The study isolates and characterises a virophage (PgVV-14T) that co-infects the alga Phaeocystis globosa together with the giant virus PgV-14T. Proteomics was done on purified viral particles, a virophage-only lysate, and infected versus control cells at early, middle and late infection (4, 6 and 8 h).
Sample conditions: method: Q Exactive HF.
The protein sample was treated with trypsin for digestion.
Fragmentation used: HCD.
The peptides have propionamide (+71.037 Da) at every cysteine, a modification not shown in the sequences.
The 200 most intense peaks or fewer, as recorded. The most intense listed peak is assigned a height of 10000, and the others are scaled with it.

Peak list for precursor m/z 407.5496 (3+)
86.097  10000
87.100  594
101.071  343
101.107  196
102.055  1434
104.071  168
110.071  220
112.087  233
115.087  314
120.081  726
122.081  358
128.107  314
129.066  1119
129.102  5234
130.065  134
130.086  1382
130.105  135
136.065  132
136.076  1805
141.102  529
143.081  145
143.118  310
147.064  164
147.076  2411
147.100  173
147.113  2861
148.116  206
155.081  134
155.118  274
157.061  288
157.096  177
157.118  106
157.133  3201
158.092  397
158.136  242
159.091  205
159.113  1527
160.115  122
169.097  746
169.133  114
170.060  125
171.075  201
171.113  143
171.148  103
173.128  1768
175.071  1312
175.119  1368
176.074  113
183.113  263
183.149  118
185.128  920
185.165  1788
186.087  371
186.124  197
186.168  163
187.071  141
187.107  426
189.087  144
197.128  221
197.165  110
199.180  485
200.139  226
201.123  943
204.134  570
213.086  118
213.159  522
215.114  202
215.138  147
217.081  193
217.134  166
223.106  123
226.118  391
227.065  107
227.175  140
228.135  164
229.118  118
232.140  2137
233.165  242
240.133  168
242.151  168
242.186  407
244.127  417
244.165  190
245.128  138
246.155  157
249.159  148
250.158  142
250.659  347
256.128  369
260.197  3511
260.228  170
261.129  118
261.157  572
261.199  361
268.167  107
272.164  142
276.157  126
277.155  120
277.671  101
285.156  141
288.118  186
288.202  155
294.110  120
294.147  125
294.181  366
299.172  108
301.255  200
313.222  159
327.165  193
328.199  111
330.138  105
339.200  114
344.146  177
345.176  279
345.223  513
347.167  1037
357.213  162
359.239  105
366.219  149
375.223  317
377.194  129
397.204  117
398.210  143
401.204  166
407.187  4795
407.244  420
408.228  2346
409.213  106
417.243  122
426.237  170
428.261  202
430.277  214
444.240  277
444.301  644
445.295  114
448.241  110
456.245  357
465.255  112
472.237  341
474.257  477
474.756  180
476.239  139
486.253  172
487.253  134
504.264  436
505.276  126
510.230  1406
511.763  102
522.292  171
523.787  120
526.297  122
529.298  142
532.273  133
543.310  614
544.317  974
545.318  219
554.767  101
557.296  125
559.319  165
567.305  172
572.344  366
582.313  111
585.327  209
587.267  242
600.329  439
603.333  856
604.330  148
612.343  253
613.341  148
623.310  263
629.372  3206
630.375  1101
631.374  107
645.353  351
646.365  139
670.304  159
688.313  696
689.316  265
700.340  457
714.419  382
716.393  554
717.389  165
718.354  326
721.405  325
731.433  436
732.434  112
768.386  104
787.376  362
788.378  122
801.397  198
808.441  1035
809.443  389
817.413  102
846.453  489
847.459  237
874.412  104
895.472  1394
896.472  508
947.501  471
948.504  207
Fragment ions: nothing assigned
Putative IDs: not identified
Observed mass: 1219.627 Da